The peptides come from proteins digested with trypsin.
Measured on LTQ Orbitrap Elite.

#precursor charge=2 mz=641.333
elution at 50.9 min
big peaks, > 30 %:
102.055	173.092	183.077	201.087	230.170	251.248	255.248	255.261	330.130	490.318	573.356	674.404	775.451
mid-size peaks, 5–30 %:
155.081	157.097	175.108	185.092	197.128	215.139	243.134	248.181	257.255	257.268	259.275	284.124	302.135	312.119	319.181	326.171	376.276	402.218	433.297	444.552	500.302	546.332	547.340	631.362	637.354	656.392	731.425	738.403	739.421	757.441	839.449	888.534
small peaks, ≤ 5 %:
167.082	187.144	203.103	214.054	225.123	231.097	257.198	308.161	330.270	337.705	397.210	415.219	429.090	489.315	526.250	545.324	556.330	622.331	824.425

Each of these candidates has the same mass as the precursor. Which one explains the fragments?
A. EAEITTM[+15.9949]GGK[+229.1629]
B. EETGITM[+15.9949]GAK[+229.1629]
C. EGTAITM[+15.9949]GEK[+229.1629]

EAEITTM[+15.9949]GGK[+229.1629], labeled A.

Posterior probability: 99%
Peak assignments: y1 (376.276) | y2 (433.297) | y3 (490.318) | y4 (637.354) | y5 (738.403) | y6 (839.449) | b2 (201.087) | b3 (330.130) | y4-CH4SO (573.356) | y5-CH4SO (674.404) | y6-CH4SO (775.451) | y7-CH4SO (888.534) | b2-H2O (183.077) | b3-H2O (312.119) | b5-H2O (526.250) | a1 (102.055) | a2 (173.092) | a3 (302.135) | internal AEIT (415.219) | intact tag (230.170)